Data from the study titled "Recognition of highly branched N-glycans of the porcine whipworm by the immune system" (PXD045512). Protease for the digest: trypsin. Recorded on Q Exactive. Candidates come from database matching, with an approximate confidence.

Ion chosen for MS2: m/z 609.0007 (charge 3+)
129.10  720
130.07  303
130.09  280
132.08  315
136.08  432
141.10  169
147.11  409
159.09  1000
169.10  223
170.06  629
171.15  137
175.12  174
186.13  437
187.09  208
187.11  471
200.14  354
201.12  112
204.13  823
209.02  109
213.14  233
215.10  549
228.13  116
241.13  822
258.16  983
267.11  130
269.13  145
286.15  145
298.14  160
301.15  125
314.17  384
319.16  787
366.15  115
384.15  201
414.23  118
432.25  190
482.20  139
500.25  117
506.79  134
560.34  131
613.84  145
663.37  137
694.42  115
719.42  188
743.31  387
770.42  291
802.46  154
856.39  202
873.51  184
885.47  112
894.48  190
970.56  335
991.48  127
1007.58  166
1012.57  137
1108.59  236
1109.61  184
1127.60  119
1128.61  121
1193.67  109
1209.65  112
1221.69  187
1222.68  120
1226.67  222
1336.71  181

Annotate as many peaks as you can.
147.11 → y1
204.13 → y2
319.16 → y3
432.25 → y4
1012.57 → y9
506.79 → y9 2+
1127.60 → y10
1226.67 → y11
613.84 → y11 2+
663.37 → y12 2+
770.42 → y14 2+
286.15 → b2
500.25 → b4
129.10 → y1-H2O
130.09 → y1-NH3
187.11 → y2-NH3
301.15 → y3-H2O
414.23 → y4-H2O
1109.61 → y10-H2O
1209.65 → y11-NH3
258.16 → a2
314.17 → int. VDV
159.09 → W immonium
1128.61 → y10 isotope

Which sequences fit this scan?
1. WVDVVVDDRLPVIN[Deamidated]GK	99%

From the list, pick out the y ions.
y1, y2, y3, y4, y9, y10, y11, y12 and y14.

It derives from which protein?
Calpain catalytic domain-containing protein (M514_10306, A0A085NIS3), residues 468 to 483 (not unique: other genes encoding it, 1).

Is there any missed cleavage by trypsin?
The sequence shows 1: after R9.

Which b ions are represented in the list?
b2 and b4.